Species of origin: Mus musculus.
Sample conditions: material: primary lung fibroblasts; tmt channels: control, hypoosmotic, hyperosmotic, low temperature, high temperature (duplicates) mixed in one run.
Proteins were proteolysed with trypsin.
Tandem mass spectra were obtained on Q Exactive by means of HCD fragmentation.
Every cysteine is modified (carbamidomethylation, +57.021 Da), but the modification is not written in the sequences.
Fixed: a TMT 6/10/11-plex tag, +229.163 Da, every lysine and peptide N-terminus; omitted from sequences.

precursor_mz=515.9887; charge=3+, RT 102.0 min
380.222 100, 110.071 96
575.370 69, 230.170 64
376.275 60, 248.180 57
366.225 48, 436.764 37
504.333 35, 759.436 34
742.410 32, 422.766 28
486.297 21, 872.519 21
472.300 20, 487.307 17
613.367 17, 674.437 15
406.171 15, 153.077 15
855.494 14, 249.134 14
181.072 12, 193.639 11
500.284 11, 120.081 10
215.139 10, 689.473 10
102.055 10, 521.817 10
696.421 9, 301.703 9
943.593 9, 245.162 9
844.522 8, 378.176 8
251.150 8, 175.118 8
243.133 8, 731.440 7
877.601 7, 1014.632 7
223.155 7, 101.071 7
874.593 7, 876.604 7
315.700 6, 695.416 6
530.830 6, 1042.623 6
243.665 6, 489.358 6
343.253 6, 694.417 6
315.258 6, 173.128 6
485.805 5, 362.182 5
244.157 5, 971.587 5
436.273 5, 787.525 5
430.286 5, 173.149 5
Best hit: RMLELVAQK
Est. probability: 0.99
Mods: only the fixed ones
Molecular formula: C63[13C]8H126N16[15N]2O17S
Monoisotopic mass: 1544.9478 Da
Cleavages seen: 7 of 8
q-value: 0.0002
Neutral mass: 1544.944 Da
Order not fixed by the main ion series: M2-L3
Fragment assignments:
- 376.28: y1
- 504.33: y2
- 575.37: y3
- 674.44: y4
- 787.53: y5
- 193.64: b1^2+
- 315.70: b3^2+
- 759.44: b4
- 380.22: b4^2+
- 872.52: b5
- 436.76: b5^2+
- 971.59: b6
- 486.30: b6^2+
- 1042.62: b7
- 521.82: b7^2+
- 487.31: y2-17
- 244.16: y2-17^2+
- 500.28: b2-17
- 613.37: b3-17
- 742.41: b4-17
- 855.49: b5-17
- 731.44: a4
- 844.52: a5
- 943.59: a6
- 1014.63: a7
- 215.14: int. LE-28
- 243.13: int. LE
- 101.07: imm. Q
- 102.06: imm. E
- 230.17: tag ion